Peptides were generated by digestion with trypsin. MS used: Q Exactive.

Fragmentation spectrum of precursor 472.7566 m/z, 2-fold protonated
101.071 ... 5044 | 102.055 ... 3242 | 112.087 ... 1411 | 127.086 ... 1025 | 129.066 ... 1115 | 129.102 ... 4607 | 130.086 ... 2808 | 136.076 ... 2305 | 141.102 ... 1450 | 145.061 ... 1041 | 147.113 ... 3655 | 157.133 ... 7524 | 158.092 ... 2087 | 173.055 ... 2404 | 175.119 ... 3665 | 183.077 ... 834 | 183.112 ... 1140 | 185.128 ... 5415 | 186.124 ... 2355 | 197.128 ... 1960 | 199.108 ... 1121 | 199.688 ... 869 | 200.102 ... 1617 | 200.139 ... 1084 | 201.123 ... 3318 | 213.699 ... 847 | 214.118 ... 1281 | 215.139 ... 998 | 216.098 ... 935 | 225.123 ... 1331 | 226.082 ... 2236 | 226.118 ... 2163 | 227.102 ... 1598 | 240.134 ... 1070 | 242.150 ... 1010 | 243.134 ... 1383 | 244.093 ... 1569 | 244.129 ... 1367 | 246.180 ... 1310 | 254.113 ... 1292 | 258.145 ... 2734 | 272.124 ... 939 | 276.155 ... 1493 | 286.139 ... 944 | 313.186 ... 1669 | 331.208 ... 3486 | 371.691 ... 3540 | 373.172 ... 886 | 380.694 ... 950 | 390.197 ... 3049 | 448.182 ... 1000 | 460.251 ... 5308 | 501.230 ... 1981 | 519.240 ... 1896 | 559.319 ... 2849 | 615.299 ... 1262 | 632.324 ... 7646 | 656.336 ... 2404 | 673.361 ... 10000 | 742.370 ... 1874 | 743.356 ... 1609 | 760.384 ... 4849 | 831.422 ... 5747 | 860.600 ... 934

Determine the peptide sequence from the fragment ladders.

Precursor m/z 472.7566 at 2+ works out to 943.499 Da neutral mass.

For the y series, read from the C-terminus and start from water plus a proton (19.018):
y1 147.113: +128.095 = K
y2 276.155: +129.042 = E
y3 390.197: +114.042 = N
y4 519.240: +129.043 = E
y5 632.324: +113.084 = L/I
y6 760.384: +128.060 = Q
y7 831.422: +71.038 = A
The gap from the last y ion to the whole peptide (MH+) is 113.08, which corresponds to L/I

In the b series, reading runs from the N-terminus and begins at a proton (1.007):
b2 185.128: +184.121 = a gap that fits A + L/I (order open)
b3 313.186: +128.058 = Q

Assigned peptide LAQLENEK, theoretical mass 943.497 Da. Caveat: nothing in these steps tells L from I.

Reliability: 99%
What each peak is: 101.071 immonium Q, 102.055 immonium E, 129.102 y1-H2O, 130.086 y1-NH3, 147.113 y1, 157.133 a2, 185.128 b2, 258.145 y2-H2O, 276.155 y2, 313.186 b3, 371.691 y6-H2O++, 373.172 y3-NH3, 380.694 y6++, 390.197 y3, 501.230 y4-H2O, 519.240 y4, 615.299 y5-NH3, 632.324 y5, 742.370 y6-H2O, 743.356 y6-NH3, 760.384 y6, 831.422 y7